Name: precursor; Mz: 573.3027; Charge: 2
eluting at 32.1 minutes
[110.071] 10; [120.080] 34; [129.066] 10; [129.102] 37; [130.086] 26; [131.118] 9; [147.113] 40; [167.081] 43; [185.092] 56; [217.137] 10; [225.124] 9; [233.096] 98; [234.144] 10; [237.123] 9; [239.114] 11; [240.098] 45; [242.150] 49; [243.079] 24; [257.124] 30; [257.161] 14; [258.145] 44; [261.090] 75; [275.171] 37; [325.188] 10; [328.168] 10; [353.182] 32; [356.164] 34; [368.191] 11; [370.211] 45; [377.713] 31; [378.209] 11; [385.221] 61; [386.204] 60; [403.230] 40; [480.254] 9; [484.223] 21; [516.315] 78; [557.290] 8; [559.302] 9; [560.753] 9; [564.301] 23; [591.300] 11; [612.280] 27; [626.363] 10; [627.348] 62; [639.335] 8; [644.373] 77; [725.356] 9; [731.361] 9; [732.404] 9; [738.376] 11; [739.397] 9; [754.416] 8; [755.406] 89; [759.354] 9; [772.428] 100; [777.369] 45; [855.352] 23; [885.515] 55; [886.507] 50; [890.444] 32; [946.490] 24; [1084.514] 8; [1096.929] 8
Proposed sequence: Q[Deamidated]MIQQIQQK [99%]
Mods: deamidation on Q1; Calculated mass: 1144.5910 Da; Cleavages seen: 7 of 8; Source protein: Protein AF-17 (MLLT6, P55198); Position in protein: 969-977; Residues whose order the peaks leave open: Q1-M2
Peak assignments: 147.113 is y1 +K, 275.171 is y2 +Q, 403.230 is y3 +Q, 516.315 is y4 +I, 644.373 is y5 +Q, 772.428 is y6 +Q, 885.515 is y7 +I, 261.090 is b2 +Q[Deamidated]M, 129.102 is y1-H2O, 130.086 is y1-NH3, 257.161 is y2-H2O, 258.145 is y2-NH3, 385.221 is y3-H2O, 386.204 is y3-NH3, 627.348 is y5-NH3, 755.406 is y6-NH3, 378.209 is y6-NH3²⁺, 243.079 is b2-H2O, 356.164 is b3-H2O, 484.223 is b4-H2O, 612.280 is b5-H2O, 233.096 is a2, 564.301 is precursor-H2O²⁺, 242.150 is int. IQ, 257.124 is int. QQ, 370.211 is int. IQQ

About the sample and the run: Biological source: Homo sapiens. The peptide ions were fragmented by HCD.